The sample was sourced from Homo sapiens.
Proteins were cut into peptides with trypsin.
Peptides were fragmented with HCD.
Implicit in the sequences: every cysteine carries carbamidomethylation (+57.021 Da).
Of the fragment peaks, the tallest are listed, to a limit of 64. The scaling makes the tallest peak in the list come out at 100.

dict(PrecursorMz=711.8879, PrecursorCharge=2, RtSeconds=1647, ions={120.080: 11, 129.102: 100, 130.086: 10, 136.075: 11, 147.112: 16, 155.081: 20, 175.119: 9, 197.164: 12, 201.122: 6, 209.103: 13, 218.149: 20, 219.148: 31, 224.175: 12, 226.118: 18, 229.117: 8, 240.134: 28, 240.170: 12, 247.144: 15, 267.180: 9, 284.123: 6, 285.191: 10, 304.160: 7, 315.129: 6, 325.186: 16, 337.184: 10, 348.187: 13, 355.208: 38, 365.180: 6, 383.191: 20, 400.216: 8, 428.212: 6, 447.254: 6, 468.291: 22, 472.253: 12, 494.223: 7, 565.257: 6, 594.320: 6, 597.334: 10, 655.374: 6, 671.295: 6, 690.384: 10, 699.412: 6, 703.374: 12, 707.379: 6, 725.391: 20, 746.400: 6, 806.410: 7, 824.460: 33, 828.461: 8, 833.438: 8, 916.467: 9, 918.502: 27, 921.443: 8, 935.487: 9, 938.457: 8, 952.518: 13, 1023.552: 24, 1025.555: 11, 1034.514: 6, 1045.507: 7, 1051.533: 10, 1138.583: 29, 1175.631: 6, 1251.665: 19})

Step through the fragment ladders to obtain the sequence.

At charge 2+, a precursor m/z of 711.8879 gives a neutral mass of 1421.761 Da.

y fragments, read from the C-terminus, starting with one water and one proton (19.018):
y1 147.112: +128.094 = K
y2 218.149: +71.037 = A
y3 355.208: +137.059 = H
y4 468.291: +113.083 = L/I
y5 597.334: +129.043 = E
y6 725.391: +128.057 = Q
y7 824.460: +99.069 = V
y8 952.518: +128.058 = Q
y9 1023.552: +71.034 = A
y10 1138.583: +115.031 = D
y11 1251.665: +113.082 = L/I
Delta mass, final y ion to intact peptide (MH+): 171.10 = K with the terminal +43.01

b-ion ladder, read starting at the N-terminus, from a single proton (1.007):
b2 285.191: +284.184 = tentatively K + R, order unknown
b3 400.216: +115.025 = D

(carb)-KLDAQVQELHAK is the matched peptide, and its calculated mass is 1421.763 Da. Note that the steps do not separate L from I.

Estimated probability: 0.99
Peak labels: {"129.102": "y1-H2O", "130.086": "y1-NH3", "147.112": "y1", "201.122": "y2-NH3", "209.103": "int HA", "218.149": "y2", "229.117": "int LD", "267.180": "b2-H2O", "285.191": "b2", "315.129": "int DAQ", "355.208": "y3", "383.191": "b3-NH3", "400.216": "b3", "428.212": "int LDAQ", "468.291": "y4", "597.334": "y5", "703.374": "p-NH3 2+", "707.379": "y6-H2O", "725.391": "y6", "824.460": "y7", "935.487": "y8-NH3", "938.457": "b8-NH3", "952.518": "y8", "1023.552": "y9", "1051.533": "b9-NH3", "1138.583": "y10", "1251.665": "y11"}